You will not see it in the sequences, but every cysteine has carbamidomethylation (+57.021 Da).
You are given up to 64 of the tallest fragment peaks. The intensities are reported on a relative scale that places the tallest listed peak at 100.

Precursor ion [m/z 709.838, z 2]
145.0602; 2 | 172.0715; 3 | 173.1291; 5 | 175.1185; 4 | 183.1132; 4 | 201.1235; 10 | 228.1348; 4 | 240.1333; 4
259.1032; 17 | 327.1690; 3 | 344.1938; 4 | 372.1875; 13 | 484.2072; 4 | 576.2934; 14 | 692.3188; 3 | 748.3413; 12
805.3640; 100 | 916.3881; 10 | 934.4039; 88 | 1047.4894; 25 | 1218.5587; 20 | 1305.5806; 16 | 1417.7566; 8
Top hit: ISGNLEGGDCQLR
Confidence in the match: 99%
Modifications: only the fixed ones; Molecular formula: C56H95N19O22S; Cleavages seen: 8 of 12; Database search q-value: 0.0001; Protein: BRISC and BRCA1-A complex member 2 (LOC113495474, A0A7E5VP06); Position in protein: 41-53; Precursor neutral mass: 1417.661 Da; Residues the ladder does not order: G3-N4, G8-D9, C10-L12
Identified fragments: internal-SG = 145.0602; internal-GN = 172.0715; a2 = 173.1291; y1 = 175.1185; b2-H2O = 183.1132; b2 = 201.1235; internal-NL = 228.1348; b3-H2O = 240.1333; internal-SGN = 259.1032; a4 = 344.1938; b4 = 372.1875; y4 = 576.2934; y6 = 748.3413; y7 = 805.3640; y8-H2O = 916.3881; y8 = 934.4039; y9 = 1047.4894; y11 = 1218.5587; y12 = 1305.5806

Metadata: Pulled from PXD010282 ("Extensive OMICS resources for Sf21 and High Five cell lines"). Species listed for the study: Spodoptera frugiperda and Trichoplusia ni. Recorded for this sample: strain: High Five; material: cells; extract: tryptic peptides, high pH reversed-phase prefractionated; method: MaxQuant Andromeda peak list, HCD FTMS. Protease for the digest: trypsin. Where isotope peaks gave a fragment's charge, it was converted to its singly charged m/z.